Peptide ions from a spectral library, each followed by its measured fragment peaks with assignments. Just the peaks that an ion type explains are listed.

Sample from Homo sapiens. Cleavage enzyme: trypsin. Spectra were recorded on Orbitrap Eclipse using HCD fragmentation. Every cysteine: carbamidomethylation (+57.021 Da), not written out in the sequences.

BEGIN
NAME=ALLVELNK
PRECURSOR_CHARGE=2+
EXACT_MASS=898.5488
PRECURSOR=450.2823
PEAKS
84.08 [11] imm(K-NH3)
86.10 [100] imm(L/I)
129.10 [20] y1-H2O
130.09 [7] y1-NH3
147.11 [9] y1
157.13 [94] a2
185.13 [42] b2
185.17 [18] internal-LV-CO
201.12 [4] internal-VE-CO
213.16 [12] internal-LV
229.12 [8] internal-VE
244.13 [8] y2-NH3
261.16 [29] y2
342.20 [17] internal-LVE
374.24 [15] y3
485.28 [6] y4-H2O
503.28 [26] y4
602.35 [31] y5
715.44 [28] y6
END
Estimated probability: 99%

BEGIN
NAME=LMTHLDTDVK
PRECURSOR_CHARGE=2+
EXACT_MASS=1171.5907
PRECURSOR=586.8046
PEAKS
84.08 [10] imm(K-NH3)
86.10 [16] imm(L/I)
110.07 [13] imm(H)
129.10 [44] y1-H2O
130.09 [15] y1-NH3
147.11 [50] y1
217.14 [42] a2
245.13 [22] b2
246.18 [100] y2
464.74 [45] y8++
483.24 [30] b4
530.27 [37] y9++
577.29 [20] y5
END
Estimated probability: 99%

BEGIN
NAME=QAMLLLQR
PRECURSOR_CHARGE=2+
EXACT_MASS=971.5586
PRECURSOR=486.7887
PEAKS
84.04 [9] imm(Q-NH3)
86.10 [100] imm(L/I)
101.07 [10] a1
104.05 [11] imm(M)
158.09 [12] y1-NH3
172.11 [15] a2
175.12 [46] y1
182.09 [33] b2-H2O
199.18 [18] internal-LL-CO
200.10 [13] b2
217.14 [16] internal-ML-CO
227.18 [11] internal-LL
242.15 [13] internal-LQ
245.13 [8] internal-ML
286.15 [7] y2-NH3
303.18 [14] y2
313.13 [6] b3-H2O
314.12 [18] b3-NH3
331.15 [7] b3
416.26 [58] y3
427.21 [10] b4-NH3
477.78 [79] precursor-H2O++
529.35 [83] y4
642.43 [57] y5
773.47 [42] y6
844.52 [14] y7
END
Estimated probability: 99%